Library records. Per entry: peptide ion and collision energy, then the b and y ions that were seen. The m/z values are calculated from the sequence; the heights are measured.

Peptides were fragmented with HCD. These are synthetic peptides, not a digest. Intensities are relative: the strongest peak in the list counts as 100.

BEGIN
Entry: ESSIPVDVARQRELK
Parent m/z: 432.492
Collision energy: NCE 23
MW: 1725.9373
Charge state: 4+
m/z	relative abundance	Annotation
147.113	0.5	y1
217.082	0.4	b2
260.197	0.4	y2
273.174	0.6	y4^2
304.114	0.1	b3
333.873	0.4	y8^3
405.239	0.9	y10^3
437.589	100.0	y11^3
450.772	0.2	y7^2
475.284	2.1	y12^3
500.307	1.2	y8^2
504.295	0.4	y13^3
514.251	0.1	b5
533.306	0.4	y14^3
545.341	2.1	y4
557.820	5.6	y9^2
607.354	3.0	y10^2
655.881	5.6	y11^2
712.423	0.1	y12^2
END

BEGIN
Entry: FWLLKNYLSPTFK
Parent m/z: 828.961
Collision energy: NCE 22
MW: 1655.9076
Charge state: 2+
m/z	relative abundance	Annotation
147.113	6.9	y1
294.181	13.6	y2
334.155	74.2	b2
447.239	81.8	b3
492.282	73.6	y4
560.323	42.8	b4
579.314	68.9	y5
662.387	92.7	y11^2
688.418	9.6	b5
692.398	12.9	y6
802.461	26.4	b6
855.461	13.3	y7
965.524	12.1	b7
969.504	100.0	y8
1078.608	29.5	b8
1097.599	58.8	y9
1165.641	34.0	b9
1210.683	43.8	y10
1323.767	14.6	y11
END

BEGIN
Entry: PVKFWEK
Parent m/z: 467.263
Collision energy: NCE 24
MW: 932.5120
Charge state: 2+
m/z	relative abundance	Annotation
147.113	21.5	y1
197.128	45.6	b2
276.155	6.0	y2
325.223	8.2	b3
329.689	0.3	b5^2
369.203	7.6	y5^2
394.211	2.8	b6^2
418.737	9.4	y6^2
462.235	10.8	y3
472.292	6.9	b4
609.303	33.1	y4
658.371	3.7	b5
737.398	100.0	y5
787.414	14.1	b6
836.466	31.2	y6
END